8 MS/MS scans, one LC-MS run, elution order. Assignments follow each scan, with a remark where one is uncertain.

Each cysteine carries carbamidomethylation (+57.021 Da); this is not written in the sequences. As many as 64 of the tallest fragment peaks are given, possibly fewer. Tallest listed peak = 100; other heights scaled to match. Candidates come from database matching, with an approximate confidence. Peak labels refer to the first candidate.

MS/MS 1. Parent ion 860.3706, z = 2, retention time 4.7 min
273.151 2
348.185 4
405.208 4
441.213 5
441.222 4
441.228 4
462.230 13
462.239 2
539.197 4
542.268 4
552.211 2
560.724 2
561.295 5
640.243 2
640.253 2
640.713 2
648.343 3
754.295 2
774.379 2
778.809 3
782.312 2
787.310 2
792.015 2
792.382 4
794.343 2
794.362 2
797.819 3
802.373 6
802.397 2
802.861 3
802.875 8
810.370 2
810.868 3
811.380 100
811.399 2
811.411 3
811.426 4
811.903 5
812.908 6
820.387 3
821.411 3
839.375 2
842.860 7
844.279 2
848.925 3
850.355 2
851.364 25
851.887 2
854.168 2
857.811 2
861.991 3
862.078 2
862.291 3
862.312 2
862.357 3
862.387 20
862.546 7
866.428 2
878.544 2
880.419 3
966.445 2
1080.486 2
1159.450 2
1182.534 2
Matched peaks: 348.185 [y4+] | 405.208 [y5+ +G] | 462.230 [y6+ +G] | 561.295 [y7+ +V] | 648.343 [y8+ +S] | 792.382 [y10+ +GS] | 966.445 [y12+ +SS] | 1080.486 [y14+ +GG] | 782.312 [y18++] | 539.197 [b4+] | 640.243 [b5+ +T] | 754.295 [b7+ +GG] | 1159.450 [b12+] | 787.310 [b18++] | 273.151 [y3-H2O+] | 774.379 [y10-H2O+] | 862.387 [y11-NH3+] | 441.222 [b4-H3PO4+] | 542.268 [b5-H3PO4+] | 778.809 [b18-NH3++] | 811.380 [p-H3PO4++] | 851.364 [p-H2O++]
Assignment: RTNS[Phospho]TGGSSGSSVGGGSGK - fair or RT[Phospho]NSTGGSSGSSVGGGSGK - speculative
Neutral mass: 1718.727 Da

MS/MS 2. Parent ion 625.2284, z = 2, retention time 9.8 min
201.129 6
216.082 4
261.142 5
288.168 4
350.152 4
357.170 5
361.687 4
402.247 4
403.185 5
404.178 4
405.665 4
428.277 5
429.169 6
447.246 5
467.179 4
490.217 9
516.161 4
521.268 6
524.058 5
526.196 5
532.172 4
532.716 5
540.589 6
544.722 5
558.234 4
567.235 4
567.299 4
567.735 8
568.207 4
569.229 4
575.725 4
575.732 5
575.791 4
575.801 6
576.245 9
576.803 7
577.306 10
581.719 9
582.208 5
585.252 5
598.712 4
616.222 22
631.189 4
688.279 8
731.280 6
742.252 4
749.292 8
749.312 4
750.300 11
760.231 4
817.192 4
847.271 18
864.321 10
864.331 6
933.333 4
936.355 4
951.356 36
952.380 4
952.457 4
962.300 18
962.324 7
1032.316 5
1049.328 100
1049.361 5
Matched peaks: 631.189 [y5+] | 760.231 [y6+ +E] | 847.271 [y7+ +S] | 962.300 [y8+ +D] | 1049.328 [y9+ +S] | 581.719 [y10++ +L] | 403.185 [b4+] | 490.217 [b5+ +S] | 936.355 [b9+] | 749.292 [y7-H3PO4+] | 864.321 [y8-H3PO4+] | 951.356 [y9-H3PO4+] | 1032.316 [y9-NH3+] | 516.161 [y9-H2O++] | 532.716 [y10-H3PO4++] | 688.279 [b7-H2O+] | 576.245 [p-H3PO4++] | 616.222 [p-H2O++]
Assignment: SLSDSESDDS[Phospho]K - fair or SLSDSES[Phospho]DDSK - speculative
Neutral mass: 1248.442 Da

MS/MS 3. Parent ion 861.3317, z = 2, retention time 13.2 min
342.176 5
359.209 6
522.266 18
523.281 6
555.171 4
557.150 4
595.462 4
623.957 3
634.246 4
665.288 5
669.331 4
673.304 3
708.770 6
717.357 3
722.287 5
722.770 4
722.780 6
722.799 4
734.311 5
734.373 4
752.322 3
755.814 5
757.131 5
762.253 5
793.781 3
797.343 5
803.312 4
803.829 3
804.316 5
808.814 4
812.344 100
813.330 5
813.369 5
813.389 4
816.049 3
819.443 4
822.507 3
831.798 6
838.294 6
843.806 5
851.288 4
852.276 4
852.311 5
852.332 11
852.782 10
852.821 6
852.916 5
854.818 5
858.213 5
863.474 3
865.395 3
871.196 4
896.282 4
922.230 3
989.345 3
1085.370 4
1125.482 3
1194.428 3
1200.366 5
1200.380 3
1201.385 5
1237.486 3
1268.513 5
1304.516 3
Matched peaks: 359.209 [y3+ +PSR] | 522.266 [y4+ +Y] | 752.322 [y6+ +DD] | 722.287 [y12++] | 803.829 [y13++ +Y] | 1085.370 [b9+] | 1200.380 [b10+ +D] | 342.176 [y3-NH3+] | 734.311 [y6-H2O+] | 673.304 [y12-H3PO4++] | 812.344 [p-H3PO4++] | 852.332 [p-H2O++] | 852.821 [p-NH3++]
Assignment: DYGHSSS[Phospho]RDDYPSR - speculative or DYGHS[Phospho]SSRDDYPSR - speculative or DYGHSS[Phospho]SRDDYPSR - speculative
Neutral mass: 1720.649 Da

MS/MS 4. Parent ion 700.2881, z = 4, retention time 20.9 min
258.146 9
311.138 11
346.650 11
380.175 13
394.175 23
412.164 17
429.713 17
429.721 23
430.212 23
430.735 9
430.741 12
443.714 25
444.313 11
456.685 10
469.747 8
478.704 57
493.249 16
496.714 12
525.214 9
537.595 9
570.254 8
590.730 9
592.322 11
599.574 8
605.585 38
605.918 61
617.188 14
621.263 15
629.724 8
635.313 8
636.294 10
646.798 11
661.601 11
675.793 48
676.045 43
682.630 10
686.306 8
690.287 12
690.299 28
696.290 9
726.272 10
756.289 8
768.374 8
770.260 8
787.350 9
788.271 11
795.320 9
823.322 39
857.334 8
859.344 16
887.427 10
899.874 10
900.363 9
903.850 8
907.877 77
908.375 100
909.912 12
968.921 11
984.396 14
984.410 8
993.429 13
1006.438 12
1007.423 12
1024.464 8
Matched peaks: 496.714 [y8++] | 795.320 [y13++] | 859.344 [y14++ +Q] | 907.877 [y15++ +P] | 605.585 [y15+++] | 900.363 [y22+++] | 621.263 [b5+] | 311.138 [b5++] | 788.271 [b6+ +S[Phospho]] | 984.396 [b8+ +PV] | 903.850 [b15++] | 258.146 [y2-H2O+] | 690.299 [b6-H3PO4+] | 770.260 [b6-H2O+] | 787.350 [b7-H3PO4+] | 394.175 [b7-H3PO4++] | 443.714 [b8-H3PO4++] | 675.793 [p-H3PO4++++] | 605.918 [y15+++ M+1] | 676.045 [p-H3PO4++++ M+1] | 908.375 [y15++ M+1]
Assignment: VTRS[Phospho]PS[Phospho]PVPQEEHSDPEMTEEEK - fair or VT[Phospho]RS[Phospho]PSPVPQEEHSDPEMTEEEK - speculative or VT[Phospho]RSPS[Phospho]PVPQEEHSDPEMTEEEK - speculative
Neutral mass: 2797.123 Da

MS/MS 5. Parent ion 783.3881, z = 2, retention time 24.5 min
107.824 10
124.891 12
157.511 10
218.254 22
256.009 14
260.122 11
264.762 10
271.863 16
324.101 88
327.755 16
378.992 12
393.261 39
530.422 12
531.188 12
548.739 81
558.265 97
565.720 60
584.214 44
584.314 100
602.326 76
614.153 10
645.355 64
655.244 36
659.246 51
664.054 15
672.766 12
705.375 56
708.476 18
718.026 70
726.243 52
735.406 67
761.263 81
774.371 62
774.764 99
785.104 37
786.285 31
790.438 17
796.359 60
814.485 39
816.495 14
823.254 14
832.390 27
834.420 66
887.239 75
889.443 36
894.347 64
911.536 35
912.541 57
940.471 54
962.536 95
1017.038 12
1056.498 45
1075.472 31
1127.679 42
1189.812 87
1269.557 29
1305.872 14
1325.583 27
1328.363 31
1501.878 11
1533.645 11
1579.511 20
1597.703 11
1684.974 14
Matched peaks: 602.326 [y5+] | 814.485 [y7+ +LV] | 911.536 [y8+ +P] | 655.244 [b6+] | 584.314 [y5-H2O+] | 774.371 [p-H2O++]
Assignment: SASNKS[Phospho]PLVLEANR - tentative or S[Phospho]ASNKSPLVLEANR - speculative or SAS[Phospho]NKSPLVLEANR - speculative
Neutral mass: 1564.762 Da

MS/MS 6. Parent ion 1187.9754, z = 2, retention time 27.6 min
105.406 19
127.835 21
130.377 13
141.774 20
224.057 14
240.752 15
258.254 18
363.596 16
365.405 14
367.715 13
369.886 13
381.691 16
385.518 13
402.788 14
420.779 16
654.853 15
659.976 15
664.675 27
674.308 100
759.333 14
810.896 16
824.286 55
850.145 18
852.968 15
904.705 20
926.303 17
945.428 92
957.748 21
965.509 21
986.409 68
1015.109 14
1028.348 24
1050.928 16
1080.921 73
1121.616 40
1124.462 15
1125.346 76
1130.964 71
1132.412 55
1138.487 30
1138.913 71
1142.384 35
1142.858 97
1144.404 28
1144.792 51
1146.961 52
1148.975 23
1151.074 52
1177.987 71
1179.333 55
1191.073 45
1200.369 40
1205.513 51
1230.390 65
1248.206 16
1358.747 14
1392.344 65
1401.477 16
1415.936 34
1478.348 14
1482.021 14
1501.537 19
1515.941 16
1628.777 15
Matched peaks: 945.428 [y8+] | 1230.390 [b11+] | 1501.537 [b14+ +SLA] | 1132.412 [b11-H3PO4+]
Assignment: S[Phospho]DVSDIGSDNCSLADEEQTPR - tentative or SDVSDIGSDNCS[Phospho]LADEEQTPR - speculative
Neutral mass: 2373.936 Da

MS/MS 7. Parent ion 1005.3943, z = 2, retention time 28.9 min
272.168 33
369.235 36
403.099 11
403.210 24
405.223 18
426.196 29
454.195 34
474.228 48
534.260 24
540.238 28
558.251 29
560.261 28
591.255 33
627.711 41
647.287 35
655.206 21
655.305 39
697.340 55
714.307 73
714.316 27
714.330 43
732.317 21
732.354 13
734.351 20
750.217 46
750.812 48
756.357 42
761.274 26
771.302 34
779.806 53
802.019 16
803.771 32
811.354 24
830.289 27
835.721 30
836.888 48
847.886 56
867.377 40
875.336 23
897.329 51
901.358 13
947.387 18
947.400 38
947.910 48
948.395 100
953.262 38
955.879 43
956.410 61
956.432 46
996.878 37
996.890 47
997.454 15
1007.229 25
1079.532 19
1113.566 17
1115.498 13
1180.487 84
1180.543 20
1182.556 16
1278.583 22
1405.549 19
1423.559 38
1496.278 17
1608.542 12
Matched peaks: 272.168 [y2+ +PR] | 403.210 [y3+ +M] | 534.260 [y4+ +M] | 732.354 [y6+ +PT] | 1180.487 [y10+] | 761.274 [y13++ +SS[Phospho]S] | 830.289 [b8+] | 714.330 [y6-H2O+] | 1423.559 [y13-H3PO4+] | 558.251 [b6-H2O+] | 732.317 [b8-H3PO4+] | 956.410 [p-H3PO4++] | 996.878 [p-NH3++]
Assignment: SLNSSSS[Phospho]SPPSS[Phospho]PTMMPR - speculative or SLNSSSSS[Phospho]PPSS[Phospho]PTMMPR - speculative or SLNSSS[Phospho]SSPPSS[Phospho]PTMMPR - speculative or SLNSSSS[Phospho]SPPS[Phospho]SPTMMPR - speculative
Neutral mass: 2008.774 Da

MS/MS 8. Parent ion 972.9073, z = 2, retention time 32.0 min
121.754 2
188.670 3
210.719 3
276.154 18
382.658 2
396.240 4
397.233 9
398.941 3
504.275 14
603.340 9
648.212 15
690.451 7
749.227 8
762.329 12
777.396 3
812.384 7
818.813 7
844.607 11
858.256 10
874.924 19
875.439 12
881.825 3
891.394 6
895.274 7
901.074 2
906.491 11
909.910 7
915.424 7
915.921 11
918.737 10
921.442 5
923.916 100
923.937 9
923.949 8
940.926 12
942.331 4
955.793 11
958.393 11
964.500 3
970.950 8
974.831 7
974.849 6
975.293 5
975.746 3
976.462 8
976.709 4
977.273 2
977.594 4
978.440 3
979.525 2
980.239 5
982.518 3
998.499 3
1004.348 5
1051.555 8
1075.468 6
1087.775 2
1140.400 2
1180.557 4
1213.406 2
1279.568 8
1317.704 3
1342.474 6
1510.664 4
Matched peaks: 276.154 [y2+ +EK] | 504.275 [y4+ +LD] | 603.340 [y5+ +V] | 777.396 [y7+ +SS] | 895.274 [b7+] | 1342.474 [b12+] | 1180.557 [y11-NH3+] | 396.240 [b4-H3PO4+] | 923.916 [p-H3PO4++]
Assignment: RGS[Phospho]IS[Phospho]SM[Oxidation]SSVSSVLDEK - speculative or RGS[Phospho]ISS[Phospho]M[Oxidation]SSVSSVLDEK - speculative or RGSIS[Phospho]S[Phospho]M[Oxidation]SSVSSVLDEK - speculative or RGS[Phospho]ISSM[Oxidation]SS[Phospho]VSSVLDEK - speculative
Neutral mass: 1943.800 Da

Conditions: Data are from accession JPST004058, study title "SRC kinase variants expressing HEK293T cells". The sample comes from Homo sapiens. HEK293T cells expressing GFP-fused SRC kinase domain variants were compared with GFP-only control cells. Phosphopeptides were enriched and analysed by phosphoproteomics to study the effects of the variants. The sample: strain: HEK293T; material: cell lysate; extract: TiO2 phosphopeptide enrichment. The proteins were cleaved with trypsin.